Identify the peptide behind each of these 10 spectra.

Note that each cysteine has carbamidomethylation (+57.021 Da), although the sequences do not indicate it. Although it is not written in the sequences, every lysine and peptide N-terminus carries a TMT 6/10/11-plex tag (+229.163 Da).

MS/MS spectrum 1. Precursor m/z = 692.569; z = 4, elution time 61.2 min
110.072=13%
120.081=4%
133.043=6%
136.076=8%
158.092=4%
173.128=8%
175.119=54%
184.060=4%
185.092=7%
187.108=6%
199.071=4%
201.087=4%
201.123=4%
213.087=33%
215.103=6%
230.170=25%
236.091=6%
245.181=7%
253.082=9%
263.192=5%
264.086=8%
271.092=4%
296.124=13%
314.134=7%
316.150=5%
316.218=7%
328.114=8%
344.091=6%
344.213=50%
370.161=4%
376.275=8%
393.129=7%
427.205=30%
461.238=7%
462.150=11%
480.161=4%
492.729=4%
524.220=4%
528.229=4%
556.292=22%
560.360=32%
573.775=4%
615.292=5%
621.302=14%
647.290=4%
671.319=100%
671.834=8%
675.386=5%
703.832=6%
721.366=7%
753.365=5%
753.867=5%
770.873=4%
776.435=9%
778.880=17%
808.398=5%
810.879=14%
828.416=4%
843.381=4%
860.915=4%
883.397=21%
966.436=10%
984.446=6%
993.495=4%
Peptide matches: {"NPDDPDTVDVIM(+15.99)HM(+15.99)LDRDHDR": 0.90}
Ion assignments:
175.119,y(1)
427.205,y(3)
344.213,b(1)
556.292,b(3)
671.319,b(4)
883.397,b(6)
984.446,b(7)
158.092,y(1)-NH3
524.220,y(4)-H2O
966.436,b(7)-H2O
316.218,a(1)
173.128,internal-TV-CO
185.092,internal-PD-CO
187.108,internal-VD-CO
201.123,internal-TV
213.087,internal-PD
215.103,internal-VD
296.124,internal-PDT-H2O
314.134,internal-PDT
316.150,internal-DTV
328.114,internal-PDD
528.229,internal-PDTVD
110.072,immonium H
230.170,tag ion

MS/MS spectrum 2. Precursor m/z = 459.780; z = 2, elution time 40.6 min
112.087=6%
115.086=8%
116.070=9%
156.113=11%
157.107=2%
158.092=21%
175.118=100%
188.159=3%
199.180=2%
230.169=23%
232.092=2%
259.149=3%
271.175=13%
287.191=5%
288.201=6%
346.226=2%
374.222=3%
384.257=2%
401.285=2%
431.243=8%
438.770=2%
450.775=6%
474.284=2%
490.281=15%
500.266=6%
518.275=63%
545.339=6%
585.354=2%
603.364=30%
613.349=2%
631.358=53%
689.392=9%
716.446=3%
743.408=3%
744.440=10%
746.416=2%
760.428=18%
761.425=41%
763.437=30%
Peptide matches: {"GSGSLLR": 0.99}
Ion assignments:
175.118,y(1)
288.201,y(2)
401.285,y(3)
545.339,y(5)
287.191,b(1)
374.222,b(2)
431.243,b(3)
518.275,b(4)
631.358,b(5)
744.440,b(6)
157.107,y(1)-H2O
158.092,y(1)-NH3
271.175,y(2)-NH3
384.257,y(3)-NH3
500.266,b(4)-H2O
613.349,b(5)-H2O
346.226,a(2)
490.281,a(4)
603.364,a(5)
716.446,a(6)
450.775,p-H2O^2
232.092,internal-SGS
112.087,immonium R-NH3
230.169,tag ion

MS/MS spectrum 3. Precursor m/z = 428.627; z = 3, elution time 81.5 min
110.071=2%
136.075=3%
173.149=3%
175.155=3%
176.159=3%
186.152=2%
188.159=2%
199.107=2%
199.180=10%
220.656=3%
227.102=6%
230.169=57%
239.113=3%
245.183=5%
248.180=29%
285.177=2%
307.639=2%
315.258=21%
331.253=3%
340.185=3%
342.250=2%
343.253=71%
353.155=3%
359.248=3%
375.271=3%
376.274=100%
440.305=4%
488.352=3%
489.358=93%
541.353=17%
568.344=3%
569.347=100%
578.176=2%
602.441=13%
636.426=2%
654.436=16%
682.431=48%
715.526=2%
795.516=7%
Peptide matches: {"LPELLLK": 0.99}
Ion assignments:
376.274,y(1)
489.358,y(2)
245.183,y(2)^2
602.441,y(3)
715.526,y(4)
343.253,b(1)
440.305,b(2)
569.347,b(3)
682.431,b(4)
795.516,b(5)
359.248,y(1)-NH3
315.258,a(1)
541.353,a(3)
654.436,a(4)
199.107,internal-PE-CO
227.102,internal-PE
340.185,internal-PEL
230.169,tag ion

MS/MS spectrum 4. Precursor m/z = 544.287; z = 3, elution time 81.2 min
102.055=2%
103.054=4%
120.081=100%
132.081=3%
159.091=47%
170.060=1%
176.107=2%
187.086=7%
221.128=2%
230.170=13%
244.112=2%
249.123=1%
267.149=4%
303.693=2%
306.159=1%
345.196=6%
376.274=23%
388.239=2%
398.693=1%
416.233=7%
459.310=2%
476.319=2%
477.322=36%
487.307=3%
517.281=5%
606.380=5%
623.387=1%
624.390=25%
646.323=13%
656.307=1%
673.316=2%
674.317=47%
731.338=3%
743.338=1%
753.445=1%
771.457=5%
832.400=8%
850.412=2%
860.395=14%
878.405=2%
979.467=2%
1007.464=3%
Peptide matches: {"DAEEWFFTK": 0.99}
Ion assignments:
376.274,y(1)
477.322,y(2)
624.390,y(3)
771.457,y(4)
345.196,b(1)
416.233,b(2)
674.317,b(4)
860.395,b(5)
1007.464,b(6)
459.310,y(2)-H2O
606.380,y(3)-H2O
303.693,y(3)-H2O^2
753.445,y(4)-H2O
656.307,b(4)-H2O
388.239,a(2)
517.281,a(3)
646.323,a(4)
832.400,a(5)
979.467,a(6)
221.128,internal-FT-CO
249.123,internal-FT
102.055,immonium E
120.081,immonium F
159.091,immonium W
230.170,tag ion

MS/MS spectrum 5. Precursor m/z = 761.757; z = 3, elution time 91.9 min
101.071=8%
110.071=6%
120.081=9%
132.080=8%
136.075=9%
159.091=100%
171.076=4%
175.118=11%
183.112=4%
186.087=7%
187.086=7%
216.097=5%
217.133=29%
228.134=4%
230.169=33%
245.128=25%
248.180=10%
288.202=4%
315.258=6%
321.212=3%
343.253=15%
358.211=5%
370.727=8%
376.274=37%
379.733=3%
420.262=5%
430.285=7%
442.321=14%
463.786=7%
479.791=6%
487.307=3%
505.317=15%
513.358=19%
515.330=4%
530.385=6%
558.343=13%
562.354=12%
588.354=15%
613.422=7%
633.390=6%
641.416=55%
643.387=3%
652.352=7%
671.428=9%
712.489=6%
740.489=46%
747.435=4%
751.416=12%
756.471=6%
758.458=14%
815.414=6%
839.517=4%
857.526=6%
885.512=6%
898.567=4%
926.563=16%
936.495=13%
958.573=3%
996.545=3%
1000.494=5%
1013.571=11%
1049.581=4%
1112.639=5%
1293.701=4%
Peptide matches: {"IVAQVWPFLGQYM(+15.99)EK": 0.99}
Ion assignments:
376.274,y(1)
505.317,y(2)
652.352,y(3)
815.414,y(4)
1000.494,y(6)
343.253,b(1)
442.321,b(2)
513.358,b(3)
641.416,b(4)
740.489,b(5)
926.563,b(6)
487.307,y(2)-H2O
588.354,y(3)-CH4SO
751.416,y(4)-CH4SO
936.495,y(6)-CH4SO
1049.581,y(7)-CH4SO
1293.701,y(9)-CH4SO
315.258,a(1)
613.422,a(4)
712.489,a(5)
898.567,a(6)
186.087,internal-GQ
217.133,internal-PF-CO
228.134,internal-QV
245.128,internal-PF
358.211,internal-PFL
101.071,immonium Q
120.081,immonium F
136.075,immonium Y
159.091,immonium W
230.169,tag ion

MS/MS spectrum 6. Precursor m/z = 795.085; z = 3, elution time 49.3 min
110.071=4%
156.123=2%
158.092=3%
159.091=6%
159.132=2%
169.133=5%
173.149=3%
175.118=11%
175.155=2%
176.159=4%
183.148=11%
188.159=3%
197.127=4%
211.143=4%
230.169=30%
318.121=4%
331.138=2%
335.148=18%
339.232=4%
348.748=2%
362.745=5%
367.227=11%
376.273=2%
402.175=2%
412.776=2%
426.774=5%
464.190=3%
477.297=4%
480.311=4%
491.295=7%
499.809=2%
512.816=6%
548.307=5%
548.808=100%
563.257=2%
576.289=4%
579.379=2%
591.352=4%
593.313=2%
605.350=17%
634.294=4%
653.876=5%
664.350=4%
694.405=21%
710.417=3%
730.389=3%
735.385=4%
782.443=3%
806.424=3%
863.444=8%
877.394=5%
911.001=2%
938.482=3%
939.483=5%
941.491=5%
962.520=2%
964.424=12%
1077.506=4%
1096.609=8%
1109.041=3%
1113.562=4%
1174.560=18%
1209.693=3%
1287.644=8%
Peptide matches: {"HKQEDIPISGWAVECR": 0.99}
Ion assignments:
175.118,y(1)
335.148,y(2)
464.190,y(3)
563.257,y(4)
634.294,y(5)
877.394,y(7)
964.424,y(8)
1077.506,y(9)
1174.560,y(10)
1287.644,y(11)
367.227,b(1)
362.745,b(2)^2
426.774,b(3)^2
491.295,b(4)^2
1096.609,b(5)
548.808,b(5)^2
1209.693,b(6)
605.350,b(6)^2
653.876,b(7)^2
710.417,b(8)^2
782.443,b(10)^2
911.001,b(12)^2
158.092,y(1)-NH3
318.121,y(2)-NH3
402.175,y(6)-NH3^2
339.232,a(1)
183.148,internal-IP-CO
211.143,internal-IP
331.138,internal-SGW
730.389,internal-KQED
110.071,immonium H
159.091,immonium W
230.169,tag ion

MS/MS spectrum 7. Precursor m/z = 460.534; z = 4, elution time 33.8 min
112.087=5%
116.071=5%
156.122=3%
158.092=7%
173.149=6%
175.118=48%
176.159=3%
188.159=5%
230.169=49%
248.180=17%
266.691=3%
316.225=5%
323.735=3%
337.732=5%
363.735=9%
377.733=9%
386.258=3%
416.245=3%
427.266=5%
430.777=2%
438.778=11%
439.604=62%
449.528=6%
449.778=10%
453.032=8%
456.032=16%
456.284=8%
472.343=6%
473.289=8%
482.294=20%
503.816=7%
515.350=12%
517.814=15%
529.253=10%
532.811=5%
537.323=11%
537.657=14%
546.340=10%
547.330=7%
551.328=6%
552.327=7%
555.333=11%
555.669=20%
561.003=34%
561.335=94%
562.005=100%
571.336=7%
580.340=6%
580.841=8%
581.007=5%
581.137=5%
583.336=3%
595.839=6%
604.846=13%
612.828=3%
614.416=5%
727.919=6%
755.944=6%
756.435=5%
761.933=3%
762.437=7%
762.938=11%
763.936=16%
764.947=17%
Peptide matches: {"SKTTSASSVKR": 0.99}
Ion assignments:
175.118,y(1)
266.691,y(2)^2
316.225,y(3)^2
532.811,y(8)^2
583.336,y(9)^2
337.732,b(2)^2
438.778,b(4)^2
482.294,b(5)^2
517.814,b(6)^2
561.335,b(7)^2
604.846,b(8)^2
555.669,b(10)^3
158.092,y(1)-NH3
515.350,y(2)-NH3
614.416,y(3)-NH3
473.289,b(5)-H2O^2
552.327,b(7)-H2O^2
595.839,b(8)-H2O^2
456.032,p-H2O^4
112.087,immonium R-NH3
230.169,tag ion
456.284,p-H2O^4+i

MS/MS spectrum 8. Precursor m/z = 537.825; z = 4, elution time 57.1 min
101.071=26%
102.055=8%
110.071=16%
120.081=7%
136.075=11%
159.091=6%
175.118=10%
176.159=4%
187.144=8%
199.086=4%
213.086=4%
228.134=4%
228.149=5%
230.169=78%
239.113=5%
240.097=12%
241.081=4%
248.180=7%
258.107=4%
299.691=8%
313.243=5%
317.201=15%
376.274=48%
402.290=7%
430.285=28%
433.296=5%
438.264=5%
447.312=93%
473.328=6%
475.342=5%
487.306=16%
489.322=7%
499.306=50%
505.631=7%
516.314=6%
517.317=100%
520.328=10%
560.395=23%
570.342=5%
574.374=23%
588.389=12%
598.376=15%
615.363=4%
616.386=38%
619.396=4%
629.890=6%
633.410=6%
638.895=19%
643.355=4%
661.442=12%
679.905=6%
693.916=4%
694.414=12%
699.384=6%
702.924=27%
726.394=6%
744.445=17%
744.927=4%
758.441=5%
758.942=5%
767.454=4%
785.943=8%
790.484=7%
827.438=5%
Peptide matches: {"SISVQQEKETIAK": 0.99}
Ion assignments:
376.274,y(1)
447.312,y(2)
560.395,y(3)
661.442,y(4)
790.484,y(5)
574.374,y(6)^2
638.895,y(7)^2
702.924,y(8)^2
317.201,b(1)
430.285,b(2)
517.317,b(3)
616.386,b(4)
744.445,b(5)
679.905,b(8)^2
629.890,y(7)-H2O^2
693.916,y(8)-H2O^2
694.414,y(8)-NH3^2
758.441,y(9)-NH3^2
499.306,b(3)-H2O
598.376,b(4)-H2O
785.943,b(10)-H2O^2
402.290,a(2)
489.322,a(3)
588.389,a(4)
228.134,internal-VQ
240.097,internal-QE-H2O
258.107,internal-QE
487.306,internal-EK
615.363,internal-QEK
101.071,immonium Q
102.055,immonium E
230.169,tag ion
758.942,y(9)-NH3^2+i

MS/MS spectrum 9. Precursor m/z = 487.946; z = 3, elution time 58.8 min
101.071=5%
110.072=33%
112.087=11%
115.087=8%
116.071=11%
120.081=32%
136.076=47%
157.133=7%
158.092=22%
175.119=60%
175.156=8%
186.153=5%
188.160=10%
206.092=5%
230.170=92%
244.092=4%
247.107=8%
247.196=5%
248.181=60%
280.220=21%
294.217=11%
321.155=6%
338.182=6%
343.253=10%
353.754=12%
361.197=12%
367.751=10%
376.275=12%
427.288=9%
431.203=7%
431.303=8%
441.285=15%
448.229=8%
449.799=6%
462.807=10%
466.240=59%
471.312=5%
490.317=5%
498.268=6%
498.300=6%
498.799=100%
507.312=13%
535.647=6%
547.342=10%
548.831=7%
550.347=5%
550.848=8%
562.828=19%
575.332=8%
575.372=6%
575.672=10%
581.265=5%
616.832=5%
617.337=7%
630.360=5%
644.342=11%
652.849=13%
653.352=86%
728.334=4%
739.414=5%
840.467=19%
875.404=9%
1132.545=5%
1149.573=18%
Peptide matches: {"KFFDQYR": 0.99}
Ion assignments:
175.119,y(1)
338.182,y(2)
466.240,y(3)
581.265,y(4)
728.334,y(5)
875.404,y(6)
294.217,b(1)^2
367.751,b(2)^2
441.285,b(3)^2
498.799,b(4)^2
562.828,b(5)^2
158.092,y(1)-NH3
321.155,y(2)-NH3
448.229,y(3)-H2O
101.071,immonium Q
112.087,immonium R-NH3
120.081,immonium F
136.076,immonium Y
230.170,tag ion

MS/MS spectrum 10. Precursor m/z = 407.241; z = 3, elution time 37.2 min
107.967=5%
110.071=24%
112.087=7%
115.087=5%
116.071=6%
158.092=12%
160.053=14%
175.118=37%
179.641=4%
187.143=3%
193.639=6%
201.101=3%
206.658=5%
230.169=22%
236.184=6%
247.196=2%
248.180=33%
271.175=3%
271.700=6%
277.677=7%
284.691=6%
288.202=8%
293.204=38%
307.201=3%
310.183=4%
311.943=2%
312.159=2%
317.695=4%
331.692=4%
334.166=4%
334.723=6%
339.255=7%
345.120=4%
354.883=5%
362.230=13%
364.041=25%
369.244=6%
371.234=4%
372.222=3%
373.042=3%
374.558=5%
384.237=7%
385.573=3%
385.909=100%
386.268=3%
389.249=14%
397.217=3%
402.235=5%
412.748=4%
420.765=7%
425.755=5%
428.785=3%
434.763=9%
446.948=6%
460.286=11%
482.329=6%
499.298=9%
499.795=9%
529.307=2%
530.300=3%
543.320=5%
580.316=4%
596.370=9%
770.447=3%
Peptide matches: {"RLNM(+15.99)ATLR": 0.99}
Ion assignments:
175.118,y(1)
288.202,y(2)
389.249,y(3)
460.286,y(4)
386.268,b(1)
193.639,b(1)^2
307.201,b(3)^2
158.092,y(1)-NH3
271.175,y(2)-NH3
371.234,y(3)-H2O
372.222,y(3)-NH3
543.320,y(5)-CH4SO
770.447,y(7)-CH4SO
482.329,b(2)-NH3
596.370,b(3)-NH3
385.909,p-CH4SO^3
112.087,immonium R-NH3
230.169,tag ion

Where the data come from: Taxonomy: Mus musculus. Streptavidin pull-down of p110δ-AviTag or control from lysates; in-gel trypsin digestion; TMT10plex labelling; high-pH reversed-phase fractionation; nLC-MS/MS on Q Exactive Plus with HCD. Proteins were cut into peptides with trypsin. Spectra were recorded on Q Exactive Plus using HCD fragmentation.